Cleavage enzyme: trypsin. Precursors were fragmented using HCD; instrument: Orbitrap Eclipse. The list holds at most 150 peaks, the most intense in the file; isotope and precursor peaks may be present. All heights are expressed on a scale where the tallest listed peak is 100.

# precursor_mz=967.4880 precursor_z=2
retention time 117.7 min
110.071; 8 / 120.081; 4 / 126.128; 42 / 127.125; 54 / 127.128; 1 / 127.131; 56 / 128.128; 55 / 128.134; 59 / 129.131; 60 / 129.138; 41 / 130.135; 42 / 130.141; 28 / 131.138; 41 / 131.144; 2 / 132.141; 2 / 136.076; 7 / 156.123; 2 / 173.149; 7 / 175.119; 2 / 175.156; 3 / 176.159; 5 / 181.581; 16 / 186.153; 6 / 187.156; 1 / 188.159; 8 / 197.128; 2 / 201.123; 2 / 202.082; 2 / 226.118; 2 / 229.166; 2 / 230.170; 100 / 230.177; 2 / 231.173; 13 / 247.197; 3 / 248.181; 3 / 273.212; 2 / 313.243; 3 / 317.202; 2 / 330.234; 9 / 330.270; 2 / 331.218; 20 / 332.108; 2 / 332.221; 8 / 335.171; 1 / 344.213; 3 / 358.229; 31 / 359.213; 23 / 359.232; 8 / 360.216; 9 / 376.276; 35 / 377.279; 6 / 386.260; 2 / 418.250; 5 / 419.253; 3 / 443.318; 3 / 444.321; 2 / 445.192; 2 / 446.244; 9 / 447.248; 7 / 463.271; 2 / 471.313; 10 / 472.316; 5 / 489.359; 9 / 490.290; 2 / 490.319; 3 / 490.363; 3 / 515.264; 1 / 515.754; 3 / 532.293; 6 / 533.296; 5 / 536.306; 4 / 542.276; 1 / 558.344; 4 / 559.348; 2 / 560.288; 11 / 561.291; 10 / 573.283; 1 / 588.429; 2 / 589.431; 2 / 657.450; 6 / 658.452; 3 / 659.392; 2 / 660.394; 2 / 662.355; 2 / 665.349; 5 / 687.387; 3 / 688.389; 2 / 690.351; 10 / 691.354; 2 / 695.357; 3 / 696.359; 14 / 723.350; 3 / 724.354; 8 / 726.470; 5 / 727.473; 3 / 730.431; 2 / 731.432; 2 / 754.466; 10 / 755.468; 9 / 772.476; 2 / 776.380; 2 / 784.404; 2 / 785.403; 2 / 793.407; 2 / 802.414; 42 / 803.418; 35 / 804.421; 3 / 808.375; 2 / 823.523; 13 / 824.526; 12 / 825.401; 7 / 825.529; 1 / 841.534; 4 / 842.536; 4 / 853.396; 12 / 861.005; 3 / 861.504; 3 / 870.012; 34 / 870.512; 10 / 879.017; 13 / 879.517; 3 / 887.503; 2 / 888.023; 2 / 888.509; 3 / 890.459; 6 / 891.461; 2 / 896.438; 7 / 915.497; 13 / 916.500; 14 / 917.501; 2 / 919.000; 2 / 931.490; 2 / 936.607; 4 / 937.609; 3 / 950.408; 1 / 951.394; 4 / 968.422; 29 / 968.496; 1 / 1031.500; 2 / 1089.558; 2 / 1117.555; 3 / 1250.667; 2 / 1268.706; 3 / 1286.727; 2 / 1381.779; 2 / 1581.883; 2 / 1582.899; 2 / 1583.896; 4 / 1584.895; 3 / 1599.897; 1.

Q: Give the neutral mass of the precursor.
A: In daltons, 1932.961, from (m/z − 1.00728) × 2.

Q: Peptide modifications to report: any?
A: Yes, specifically a TMT 6/10/11-plex tag on the N-terminus, phosphorylation on S8, phosphorylation on S9 and a TMT 6/10/11-plex tag on K12.

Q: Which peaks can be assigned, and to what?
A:
  376.276 y1 +K[TMT6plex]
  489.359 y2 +I
  588.429 y3 +V
  358.229 b1 +[TMT6plex]-Q
  471.313 b2 +I
  558.344 b3 +S
  687.387 b4 +E
  802.414 b5 +D
  915.497 b6 +I
  657.450 y4-H3PO4
  784.404 b5-H2O
  330.234 a1
  443.318 a2
  659.392 a4
  887.503 a6
  332.108 internal SED
  445.192 internal ISED
  230.170 tag ion
  126.128 reporter
  127.125 reporter
  127.128 reporter
  127.131 reporter
  128.128 reporter
  128.134 reporter
  129.131 reporter
  129.138 reporter
  130.135 reporter
  130.141 reporter
  131.138 reporter
  131.144 reporter
  132.141 reporter iso1
  231.173 tag ion iso1
  359.232 b1 iso1
  377.279 y1 iso1
  472.316 b2 iso1
  490.363 y2 iso1
  559.348 b3 iso1
  658.452 y4-H3PO4 iso1
  688.389 b4 iso1
  803.418 b5 iso1
  804.421 b5 iso2
  916.500 b6 iso1
  917.501 b6 iso2

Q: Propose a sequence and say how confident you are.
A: [TMT6plex]-QISEDIPS[Phospho]S[Phospho]VIK[TMT6plex]
Confidence: 0.99
Also possible: none found

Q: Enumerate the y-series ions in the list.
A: y1, y2 and y3.

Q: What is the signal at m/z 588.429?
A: m/z 588.429 is due to y3, that is, the last 3 residues (VIK), charge 1+.

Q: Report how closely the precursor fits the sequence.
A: Theoretical m/z = 967.4881, thus error = -0.1 ppm.